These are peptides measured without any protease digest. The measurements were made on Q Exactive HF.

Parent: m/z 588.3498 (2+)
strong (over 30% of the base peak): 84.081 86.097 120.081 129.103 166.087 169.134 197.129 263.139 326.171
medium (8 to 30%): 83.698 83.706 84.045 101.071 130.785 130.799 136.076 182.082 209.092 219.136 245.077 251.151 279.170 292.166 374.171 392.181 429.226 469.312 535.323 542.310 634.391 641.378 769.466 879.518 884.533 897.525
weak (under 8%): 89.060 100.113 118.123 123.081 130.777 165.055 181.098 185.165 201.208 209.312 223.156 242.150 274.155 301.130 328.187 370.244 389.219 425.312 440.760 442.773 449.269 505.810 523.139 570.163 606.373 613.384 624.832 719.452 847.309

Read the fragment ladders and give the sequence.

The neutral mass is 1174.685 Da for the 2+ precursor at m/z 588.3498.

y series, read from the C-terminus, beginning at water plus a proton (19.018):
y1 166.087: +147.069 = F
y2 279.170: +113.083 = L/I
y4 535.323: +256.153 = perhaps K + Q (order unknown)
y5 634.391: +99.068 = V
y7 884.533: +250.142 = perhaps H + L/I (order unknown)
Step from the last y ion to MH+: 291.16 = perhaps K + Y (order unknown)

b ions read from the N-terminal end; the starting point is a proton (1.007):
b2 292.166: +291.159 = perhaps K + Y (order unknown)
b3 429.226: +137.060 = H
b4 542.310: +113.084 = L/I
b5 641.378: +99.068 = V
b6 769.466: +128.088 = K
b7 897.525: +128.059 = Q
The whole peptide (MH+ - H2O) lies 260.16 above the last b ion, matching perhaps F + L/I (order unknown)

From these steps alone: [gap 291.159]HLVKQLF. I and L are not distinguished.

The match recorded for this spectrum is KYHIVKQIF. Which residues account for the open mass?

291.159: KY, 291.158 by calculation
Its calculated mass is 1174.686 Da, and the precursor gives 1174.685.

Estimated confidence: 99%
Matched peaks: 166.087 y1; 84.081 K-NH3 immonium; 86.097 L/I immonium; 120.081 F immonium; 641.378 b5; 136.076 Y immonium; 542.310 b4; 884.533 y7; 897.525 b7; 279.170 y2; 879.518 b7-H2O; 84.045 Q-NH3 immonium; 535.323 y4; 769.466 b6; 292.166 b2; 101.071 Q immonium; 469.312 IVKQ internal; 429.226 b3; 634.391 y5; 251.151 HI internal; 440.760 b7-NH3++; 370.244 KQI internal; 449.269 b7++; 505.810 b8++; 301.130 YH internal; 223.156 HI-CO internal; 389.219 y3-H2O; 442.773 y7++; 613.384 a5; 242.150 QI internal; 274.155 b2-H2O